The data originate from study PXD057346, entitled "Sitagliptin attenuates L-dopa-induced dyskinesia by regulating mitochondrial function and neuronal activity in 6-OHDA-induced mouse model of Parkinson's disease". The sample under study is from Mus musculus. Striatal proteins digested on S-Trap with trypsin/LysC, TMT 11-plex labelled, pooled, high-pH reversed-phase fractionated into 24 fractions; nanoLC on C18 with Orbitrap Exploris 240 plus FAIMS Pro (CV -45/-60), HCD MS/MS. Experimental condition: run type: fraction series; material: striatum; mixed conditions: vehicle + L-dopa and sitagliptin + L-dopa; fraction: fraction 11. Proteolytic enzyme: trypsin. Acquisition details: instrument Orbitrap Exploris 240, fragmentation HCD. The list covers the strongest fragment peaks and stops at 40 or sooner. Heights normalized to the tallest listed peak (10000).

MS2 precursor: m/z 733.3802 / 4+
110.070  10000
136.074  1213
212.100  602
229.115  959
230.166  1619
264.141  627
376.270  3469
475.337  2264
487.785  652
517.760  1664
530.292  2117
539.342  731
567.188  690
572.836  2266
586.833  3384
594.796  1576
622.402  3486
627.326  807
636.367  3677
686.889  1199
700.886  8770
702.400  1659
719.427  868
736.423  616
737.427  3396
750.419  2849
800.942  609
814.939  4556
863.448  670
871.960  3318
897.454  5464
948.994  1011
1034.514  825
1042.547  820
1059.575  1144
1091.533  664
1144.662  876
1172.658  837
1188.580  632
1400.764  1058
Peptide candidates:
1. [+229.1629]-GRLYPWGIVEVENPGHC[+57.0215]DFVK[+229.1629]: confident, 99%
Modified residues: a TMT 6/10/11-plex tag on the N-terminus, carbamidomethylation on C17 and a TMT 6/10/11-plex tag on K21
Calculated monoisotopic mass: 2929.5315 Da
Intensity explained: 92%
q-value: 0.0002
Source protein: Septin-4 (Septin4, P28661)
Position in protein: 362-382
Organism: Mus musculus
Fragment assignments:
110.070  10000 <imm H>
136.074  1213 <imm Y>
212.100  602 <internal-NP>
229.115  959 <internal-VE>
230.166  1619 <intact tag>
264.141  627 <n/a>
376.270  3469 <y1>
475.337  2264 <y2>
487.785  652 <n/a>
517.760  1664 <y6^2>
530.292  2117 <b7^2>
539.342  731 <b3-NH3>
567.188  690 <internal-PGHC[+57.0215]D>
572.836  2266 <n/a>
586.833  3384 <b8^2>
594.796  1576 <y8^2>
622.402  3486 <y3>
627.326  807 <n/a>
636.367  3677 <b9^2>
686.889  1199 <n/a>
700.886  8770 <b10^2>
702.400  1659 <b4-NH3>
719.427  868 <b4>
736.423  616 <n/a>
737.427  3396 <y4>
750.419  2849 <b11^2>
800.942  609 <n/a>
814.939  4556 <b12^2>
863.448  670 <b13-NH3^2>
871.960  3318 <b13^2>
897.454  5464 <y5>
948.994  1011 <b15^2>
1034.514  825 <y6>
1042.547  820 <b7-NH3>
1059.575  1144 <b7>
1091.533  664 <y7>
1144.662  876 <a8>
1172.658  837 <b8>
1188.580  632 <y8>
1400.764  1058 <b10>